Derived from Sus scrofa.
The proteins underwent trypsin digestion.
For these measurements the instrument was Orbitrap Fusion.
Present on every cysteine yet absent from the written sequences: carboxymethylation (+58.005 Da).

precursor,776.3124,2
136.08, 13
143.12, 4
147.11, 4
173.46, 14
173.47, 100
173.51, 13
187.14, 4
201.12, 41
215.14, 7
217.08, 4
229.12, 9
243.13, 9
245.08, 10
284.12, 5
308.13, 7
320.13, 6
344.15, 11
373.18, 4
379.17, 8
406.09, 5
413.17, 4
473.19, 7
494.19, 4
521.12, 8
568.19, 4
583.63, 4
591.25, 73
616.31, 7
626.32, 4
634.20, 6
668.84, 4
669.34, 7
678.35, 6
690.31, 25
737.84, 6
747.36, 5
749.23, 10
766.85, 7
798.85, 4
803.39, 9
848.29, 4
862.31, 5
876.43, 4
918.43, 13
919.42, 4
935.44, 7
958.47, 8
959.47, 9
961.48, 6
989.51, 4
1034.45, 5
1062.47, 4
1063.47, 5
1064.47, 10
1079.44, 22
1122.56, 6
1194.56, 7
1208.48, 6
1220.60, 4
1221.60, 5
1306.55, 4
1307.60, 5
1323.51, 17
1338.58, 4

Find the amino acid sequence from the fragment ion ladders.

Taking the precursor at m/z 776.3124 with its charge of 2+, we get a neutral mass of 1550.610 Da.

y series | from C-terminus | start H2O + H+ (19.018):
y1 147.11: +128.09 = K
y2 308.13: +161.02 = C(+58.01)
y3 379.17: +71.04 = A
y4 494.19: +115.02 = D
y5 591.25: +97.06 = P
y6 690.31: +99.06 = V
y7 803.39: +113.08 = L/I
y8 918.43: +115.04 = D
y9 1079.44: +161.01 = C(+58.01)
y10 1208.48: +129.04 = E
y11 1323.51: +115.03 = D
Mass difference, last y ion to MH+: 228.11 = a mass that would fit D + L/I, or E + V, or M + P

With a proton (1.007) as the starting point, the b ladder from the N-terminus reads:
b2 229.12: +228.11 = a mass that would fit D + L/I, or E + V, or M + P
b3 344.15: +115.03 = D
b4 473.19: +129.04 = E
b5 634.20: +161.01 = C(+58.01)
b6 749.23: +115.03 = D
b7 862.31: +113.08 = L/I

From these steps alone: <gap 228.11>DECDLVPDACK. I and L are not distinguished.

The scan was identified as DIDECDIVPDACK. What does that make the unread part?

- DI: calculated 228.111, observed 228.11
Total: 1550.612 Da calculated, 1550.610 Da from the precursor.

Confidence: 0.99
Annotated peaks: 147.11 (y1); 201.12 (a2); 217.08 (DE-CO internal); 229.12 (b2); 245.08 (DE internal); 284.12 (PDA internal); 308.13 (y2); 344.15 (b3); 379.17 (y3); 406.09 (DEC internal); 473.19 (b4); 494.19 (y4); 521.12 (DECD internal); 591.25 (y5); 634.20 (b5); 690.31 (y6); 749.23 (b6); 803.39 (y7); 862.31 (b7); 918.43 (y8); 1079.44 (y9); 1208.48 (y10); 1323.51 (y11)